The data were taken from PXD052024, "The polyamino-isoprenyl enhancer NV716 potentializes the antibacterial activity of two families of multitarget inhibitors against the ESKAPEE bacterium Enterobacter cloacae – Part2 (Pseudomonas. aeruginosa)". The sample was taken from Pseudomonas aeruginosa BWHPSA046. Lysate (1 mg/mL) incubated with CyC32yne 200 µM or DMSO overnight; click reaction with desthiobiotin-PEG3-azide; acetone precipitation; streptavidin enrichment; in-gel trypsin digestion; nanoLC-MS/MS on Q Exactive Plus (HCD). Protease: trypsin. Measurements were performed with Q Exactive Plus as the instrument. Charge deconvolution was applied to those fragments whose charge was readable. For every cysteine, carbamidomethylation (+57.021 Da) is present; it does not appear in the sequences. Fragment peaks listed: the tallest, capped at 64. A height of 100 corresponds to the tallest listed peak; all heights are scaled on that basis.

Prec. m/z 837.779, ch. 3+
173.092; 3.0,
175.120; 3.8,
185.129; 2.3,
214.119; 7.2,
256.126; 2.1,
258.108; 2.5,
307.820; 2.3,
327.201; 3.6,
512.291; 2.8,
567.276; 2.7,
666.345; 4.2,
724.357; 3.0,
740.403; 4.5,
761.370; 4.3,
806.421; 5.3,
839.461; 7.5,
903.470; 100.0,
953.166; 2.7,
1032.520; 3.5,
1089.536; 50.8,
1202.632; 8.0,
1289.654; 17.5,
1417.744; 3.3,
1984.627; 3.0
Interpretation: VNIGEAVGVIAAQSIGEPGTQLTMR
Certainty: highly likely, 90%
Matched intensity: 89%; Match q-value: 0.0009
Interpreted peaks:
175.120  y1
185.129  internal IA
214.119  b2
258.108  internal GEA
327.201  b3
567.276  b6-NH3
666.345  b7-NH3
740.403  b8
806.421  y7
839.461  b9
903.470  y8
1032.520  y9
1089.536  y10
1202.632  y11
1289.654  y12